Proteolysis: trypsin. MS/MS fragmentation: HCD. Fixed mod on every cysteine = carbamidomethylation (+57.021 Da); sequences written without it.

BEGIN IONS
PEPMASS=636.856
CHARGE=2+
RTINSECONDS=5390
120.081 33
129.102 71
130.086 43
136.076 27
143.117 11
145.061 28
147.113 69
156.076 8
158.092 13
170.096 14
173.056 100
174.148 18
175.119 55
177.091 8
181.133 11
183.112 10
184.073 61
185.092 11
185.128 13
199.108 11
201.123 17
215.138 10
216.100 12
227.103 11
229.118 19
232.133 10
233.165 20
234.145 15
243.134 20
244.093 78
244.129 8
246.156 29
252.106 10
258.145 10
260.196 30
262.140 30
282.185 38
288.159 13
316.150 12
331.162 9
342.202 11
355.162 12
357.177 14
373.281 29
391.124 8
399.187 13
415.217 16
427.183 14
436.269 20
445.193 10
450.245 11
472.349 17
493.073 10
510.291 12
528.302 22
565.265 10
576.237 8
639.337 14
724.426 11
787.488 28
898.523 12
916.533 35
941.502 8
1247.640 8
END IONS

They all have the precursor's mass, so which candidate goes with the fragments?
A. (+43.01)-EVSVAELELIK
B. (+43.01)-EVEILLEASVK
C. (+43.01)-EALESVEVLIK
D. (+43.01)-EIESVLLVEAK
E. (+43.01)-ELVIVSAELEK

Best fit: C

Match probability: 99%
Ion assignments: 129.10 = y(1)-H2O+, 130.09 = y(1)-NH3+, 145.06 = a(1)+, 147.11 = y(1)+, 173.06 = b(1)+, 216.10 = a(2)+, 244.09 = b(2)+, 260.20 = y(2)+, 316.15 = internal-ESV, 342.20 = internal-EVL, 357.18 = b(3)+, 373.28 = y(3)+, 415.22 = internal-SVEV, 445.19 = internal-ESVE, 472.35 = y(4)+, 787.49 = y(7)+, 898.52 = y(8)-H2O+, 916.53 = y(8)+